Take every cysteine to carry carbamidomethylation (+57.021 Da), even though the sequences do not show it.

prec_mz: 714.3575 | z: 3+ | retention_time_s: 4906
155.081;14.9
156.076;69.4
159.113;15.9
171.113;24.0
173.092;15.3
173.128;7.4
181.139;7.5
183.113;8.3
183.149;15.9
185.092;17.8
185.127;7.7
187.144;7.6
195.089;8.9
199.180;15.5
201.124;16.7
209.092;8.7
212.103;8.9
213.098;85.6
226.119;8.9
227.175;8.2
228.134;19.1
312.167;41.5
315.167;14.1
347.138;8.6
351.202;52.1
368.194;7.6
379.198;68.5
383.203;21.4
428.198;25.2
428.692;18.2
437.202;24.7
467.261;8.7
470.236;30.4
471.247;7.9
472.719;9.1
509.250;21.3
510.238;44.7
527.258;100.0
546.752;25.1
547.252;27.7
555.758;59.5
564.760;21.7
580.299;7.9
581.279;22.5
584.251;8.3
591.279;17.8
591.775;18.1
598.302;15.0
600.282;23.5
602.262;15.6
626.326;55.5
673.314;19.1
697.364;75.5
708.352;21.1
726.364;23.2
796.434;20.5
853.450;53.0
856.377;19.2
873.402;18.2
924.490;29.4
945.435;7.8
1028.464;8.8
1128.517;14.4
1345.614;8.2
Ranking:
1. QPGLMAQM[Oxidation]ATTAAGVAVGSAVGH | secure
Chemical formula: C89H149N27O30S2
Calculated monoisotopic mass: 2140.0405 Da
Error: +4.7 ppm
Share of listed intensity explained: 65%
Cleavages seen: 15 of 22
Precursor neutral mass: 2140.051 Da
Order not fixed by the main ion series: Q1-P2, G3-M5, A9-A12, V17-G18
What each peak is:
155.081 internal-PG
156.076 y(1)
171.113 internal-GL
173.092 internal-AT
195.089 y(2)-H2O
209.092 b(2)-NH3
213.098 y(2)
226.119 b(2)
228.134 internal-AGV
312.167 y(3)
315.167 internal-AVGS
347.138 internal-AQM[Oxidation]
379.198 b(4)-NH3
383.203 y(4)
470.236 y(5)
509.250 b(5)-H2O
510.238 b(5)-NH3
527.258 b(5)
580.299 b(6)-H2O
581.279 b(6)-NH3
598.302 b(6)
626.326 y(7)
697.364 y(8)
708.352 y(16)^2
726.364 b(7)
796.434 y(9)
853.450 y(10)
856.377 b(8)-NH3
873.402 b(8)
924.490 y(11)
1028.464 b(10)-NH3
1128.517 b(11)-H2O
1345.614 b(14)

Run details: Material from Homo sapiens was analysed. Experimental condition: material: cultured cells; fraction: HILIC fraction 11. Which fragmentation method? HCD.